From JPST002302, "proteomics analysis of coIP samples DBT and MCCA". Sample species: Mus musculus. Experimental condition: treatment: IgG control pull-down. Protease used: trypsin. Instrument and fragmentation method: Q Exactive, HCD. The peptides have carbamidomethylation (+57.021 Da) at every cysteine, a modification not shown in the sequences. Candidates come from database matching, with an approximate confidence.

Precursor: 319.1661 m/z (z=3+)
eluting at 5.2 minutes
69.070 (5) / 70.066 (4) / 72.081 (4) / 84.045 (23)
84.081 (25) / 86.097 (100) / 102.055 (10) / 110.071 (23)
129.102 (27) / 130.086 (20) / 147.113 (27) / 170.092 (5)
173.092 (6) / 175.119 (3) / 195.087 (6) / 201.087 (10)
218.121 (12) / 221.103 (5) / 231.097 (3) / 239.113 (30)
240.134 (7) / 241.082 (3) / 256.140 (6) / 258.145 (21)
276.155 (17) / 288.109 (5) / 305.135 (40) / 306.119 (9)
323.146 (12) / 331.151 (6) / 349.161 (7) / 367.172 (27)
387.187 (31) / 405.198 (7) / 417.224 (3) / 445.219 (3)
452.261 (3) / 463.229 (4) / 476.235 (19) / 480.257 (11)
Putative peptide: HTQLAEEK
Est. probability: 99%
Could also be: n/a
PTMs: none; Bond coverage: 6 of 7; Protein: Myosin-11 (Myh11, O08638); Location: 882-889; Protein's organism: Mus musculus; Order taken from the database: H1-T2
Annotation:
- y1, 147.113
- y2, 276.155
- y3, 405.198
- y4, 476.235
- b2, 239.113
- b3, 367.172
- b4, 480.257
- y1-18, 129.102
- y1-17, 130.086
- y2-18, 258.145
- y3-18, 387.187
- b2-18, 221.103
- b3-18, 349.161
- b4-17, 463.229
- a4, 452.261
- int. AE-28, 173.092
- int. AE, 201.087
- imm E-18, 84.045
- imm K-17, 84.081
- imm L/I, 86.097
- imm E, 102.055
- imm H, 110.071